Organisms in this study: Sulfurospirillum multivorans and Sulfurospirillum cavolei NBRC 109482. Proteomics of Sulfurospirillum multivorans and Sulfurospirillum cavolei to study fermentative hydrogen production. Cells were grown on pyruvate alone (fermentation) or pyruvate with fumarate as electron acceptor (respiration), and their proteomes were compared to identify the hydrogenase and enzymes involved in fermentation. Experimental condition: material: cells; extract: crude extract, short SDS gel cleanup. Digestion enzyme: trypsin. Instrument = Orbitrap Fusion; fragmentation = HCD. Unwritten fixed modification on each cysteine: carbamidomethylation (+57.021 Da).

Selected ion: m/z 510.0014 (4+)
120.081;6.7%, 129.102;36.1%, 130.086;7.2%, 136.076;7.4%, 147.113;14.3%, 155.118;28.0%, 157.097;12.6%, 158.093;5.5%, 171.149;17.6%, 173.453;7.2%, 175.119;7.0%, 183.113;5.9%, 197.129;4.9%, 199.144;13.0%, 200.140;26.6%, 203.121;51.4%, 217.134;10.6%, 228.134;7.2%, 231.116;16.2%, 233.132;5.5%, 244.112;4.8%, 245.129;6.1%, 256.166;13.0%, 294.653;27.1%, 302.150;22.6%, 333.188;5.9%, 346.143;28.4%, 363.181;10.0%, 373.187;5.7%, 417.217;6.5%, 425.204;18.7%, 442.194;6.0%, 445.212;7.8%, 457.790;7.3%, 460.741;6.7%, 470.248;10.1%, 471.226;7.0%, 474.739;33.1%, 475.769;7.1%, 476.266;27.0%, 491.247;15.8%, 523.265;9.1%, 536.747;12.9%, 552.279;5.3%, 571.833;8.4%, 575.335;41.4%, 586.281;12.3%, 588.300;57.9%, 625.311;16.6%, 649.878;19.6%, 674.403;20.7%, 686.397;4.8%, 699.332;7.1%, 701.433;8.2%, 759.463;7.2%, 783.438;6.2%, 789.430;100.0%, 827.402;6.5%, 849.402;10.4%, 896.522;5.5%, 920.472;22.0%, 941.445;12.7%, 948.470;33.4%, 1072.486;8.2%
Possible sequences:
- FAHLNHEVPFGAEPSQEK, strong, 90%
Modified residues: none; Chemical formula: C92H133N25O28; Monoisotopic mass: 2035.9752 Da; Precursor error: +0.6 ppm; Matched intensity: 37%; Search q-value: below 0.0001; Source protein: NADH-quinone oxidoreductase subunit C (nuoC, A0AA86AJM8); Location: 219-236; Observed mass: 2035.976 Da; Residues the ladder does not order: F1-E7, F10-G11, A12-E13, S15-E17
Explained peaks: F immonium at 120.081 | y1-H2O at 129.102 | y1-NH3 at 130.086 | y1 at 147.113 | y5++ at 294.653 | int PFG at 302.150 | int PFGA at 373.187 | b7++ at 425.204 | int EPSQ at 442.194 | b8++ at 474.739 | y4 at 491.247 | b9++ at 523.265 | y10-NH3++ at 536.747 | y11-NH3++ at 586.281 | y5 at 588.300 | b11++ at 625.311 | y6-H2O at 699.332 | b7 at 849.402 | a8 at 920.472 | b8 at 948.470